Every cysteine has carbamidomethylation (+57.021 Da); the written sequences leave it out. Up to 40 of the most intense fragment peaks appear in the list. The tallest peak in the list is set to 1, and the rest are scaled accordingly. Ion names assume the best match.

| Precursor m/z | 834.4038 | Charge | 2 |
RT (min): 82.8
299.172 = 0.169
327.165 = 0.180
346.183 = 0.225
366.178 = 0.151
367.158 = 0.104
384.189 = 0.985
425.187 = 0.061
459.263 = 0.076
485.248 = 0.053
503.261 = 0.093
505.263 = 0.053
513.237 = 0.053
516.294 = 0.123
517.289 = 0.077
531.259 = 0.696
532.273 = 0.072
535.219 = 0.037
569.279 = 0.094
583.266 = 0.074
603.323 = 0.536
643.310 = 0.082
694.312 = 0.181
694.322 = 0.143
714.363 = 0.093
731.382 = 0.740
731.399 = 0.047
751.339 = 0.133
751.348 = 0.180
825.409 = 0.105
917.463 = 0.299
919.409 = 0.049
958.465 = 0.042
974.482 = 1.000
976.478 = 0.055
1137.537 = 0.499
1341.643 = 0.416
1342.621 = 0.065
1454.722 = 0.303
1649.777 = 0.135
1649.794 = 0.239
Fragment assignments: 974.482 (y9+), 384.189 (b4+), 731.382 (y7+), 531.259 (b5+), 603.323 (y6+), 1137.537 (y10+), 1341.643 (y12+), 1454.722 (y13+), 917.463 (y8+), 346.183 (y3+), 327.165 (b3+), 299.172 (a3+), 366.178 (b4-H2O+), 694.322 (b6+), 751.339 (b7+), 516.294 (y5+), 825.409 (parent-H2O++), 367.158 (b4-NH3+), 569.279 (y10++), 503.261 (a5+), 714.363 (y7-NH3+), 459.263 (y4+), 919.409 (b8-H2O+)
Candidate: [+27.9949]-NAIGFYGWQSGLGNR
Probability correct: 90%
Precursor mass error: +4.7 ppm | Cleavages seen: 11 of 14 | Source protein: Capsid and scaffold protein (A0A6M4B771) | Location: 192-206 | Observed mass: 1666.793 Da

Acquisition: Proteins were subjected to digestion with trypsin. Instrument: timsTOF HT.